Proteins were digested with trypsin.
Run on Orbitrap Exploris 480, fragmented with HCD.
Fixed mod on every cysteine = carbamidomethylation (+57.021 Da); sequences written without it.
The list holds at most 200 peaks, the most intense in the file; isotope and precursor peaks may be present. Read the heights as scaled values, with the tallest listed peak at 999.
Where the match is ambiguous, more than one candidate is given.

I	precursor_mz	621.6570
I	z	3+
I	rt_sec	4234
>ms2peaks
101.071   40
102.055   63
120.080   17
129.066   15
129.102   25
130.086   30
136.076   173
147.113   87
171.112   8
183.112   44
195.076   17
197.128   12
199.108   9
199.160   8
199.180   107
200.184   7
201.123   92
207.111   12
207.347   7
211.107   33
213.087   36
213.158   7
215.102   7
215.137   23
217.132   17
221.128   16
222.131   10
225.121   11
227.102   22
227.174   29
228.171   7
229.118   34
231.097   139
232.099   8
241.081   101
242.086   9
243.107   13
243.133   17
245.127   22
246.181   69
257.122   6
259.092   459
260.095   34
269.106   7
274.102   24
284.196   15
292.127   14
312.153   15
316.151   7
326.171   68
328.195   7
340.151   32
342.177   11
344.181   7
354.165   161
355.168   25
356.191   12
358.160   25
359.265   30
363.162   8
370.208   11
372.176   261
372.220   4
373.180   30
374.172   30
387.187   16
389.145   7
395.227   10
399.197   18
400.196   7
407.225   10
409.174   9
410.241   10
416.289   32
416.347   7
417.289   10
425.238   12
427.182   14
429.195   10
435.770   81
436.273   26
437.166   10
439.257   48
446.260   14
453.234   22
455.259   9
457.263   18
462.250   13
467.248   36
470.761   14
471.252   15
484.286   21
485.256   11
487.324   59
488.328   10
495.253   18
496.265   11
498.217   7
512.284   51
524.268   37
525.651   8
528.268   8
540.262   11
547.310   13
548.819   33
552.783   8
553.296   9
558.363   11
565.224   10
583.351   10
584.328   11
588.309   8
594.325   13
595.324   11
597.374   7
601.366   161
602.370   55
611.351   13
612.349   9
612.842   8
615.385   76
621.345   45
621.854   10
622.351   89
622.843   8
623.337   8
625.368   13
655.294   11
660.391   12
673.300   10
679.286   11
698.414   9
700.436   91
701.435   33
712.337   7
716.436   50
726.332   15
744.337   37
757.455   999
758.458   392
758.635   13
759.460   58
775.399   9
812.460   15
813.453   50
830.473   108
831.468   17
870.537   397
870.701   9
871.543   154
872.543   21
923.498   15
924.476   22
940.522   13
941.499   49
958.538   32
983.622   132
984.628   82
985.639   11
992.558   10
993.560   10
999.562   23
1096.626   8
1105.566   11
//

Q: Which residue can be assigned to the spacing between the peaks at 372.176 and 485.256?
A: The residue mass of leucine or isoleucine (L/I) is 113.084, which matches the gap of 113.080.

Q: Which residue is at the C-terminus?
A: Lysine, symbol K.

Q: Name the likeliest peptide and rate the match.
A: EIELADAYQNTGAQLVK
Probability correct: 0.99

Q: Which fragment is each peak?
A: 147.11 = y1+; 246.18 = y2+; 359.27 = y3+; 487.32 = y4+; 558.36 = y5+; 615.39 = y6+; 716.44 = y7+; 830.47 = y8+; 958.54 = y9+; 243.13 = b2+; 372.18 = b3+; 485.26 = b4+; 129.10 = y1-H2O+; 130.09 = y1-NH3+; 228.17 = y2-H2O+; 698.41 = y7-H2O+; 812.46 = y8-H2O+; 813.45 = y8-NH3+; 407.23 = y8-NH3++; 940.52 = y9-H2O+; 941.50 = y9-NH3+; 470.76 = y9-H2O++; 471.25 = y9-NH3++; 552.78 = y10-NH3++; 588.31 = y11-NH3++; 225.12 = b2-H2O+; 354.17 = b3-H2O+; 467.25 = b4-H2O+; 102.06 = a1+; 215.14 = a2+; 344.18 = a3+; 457.26 = a4+; 257.12 = GAQ internal; 370.21 = GAQL internal; 429.20 = ELAD internal; 101.07 = Imm-Q; 136.08 = Imm-Y; 355.17 = b3-H2O+ 13C; 373.18 = b3+ 13C; 488.33 = y4+ 13C
Likely also present: EELIGVNAGIVK, 2+, precursor 621.36. Ions: 259.09 = b2+; 416.29 = y4+; 601.37 = y6+; 700.44 = y7+; 757.46 = y8+; 870.54 = y9+; 983.62 = y10+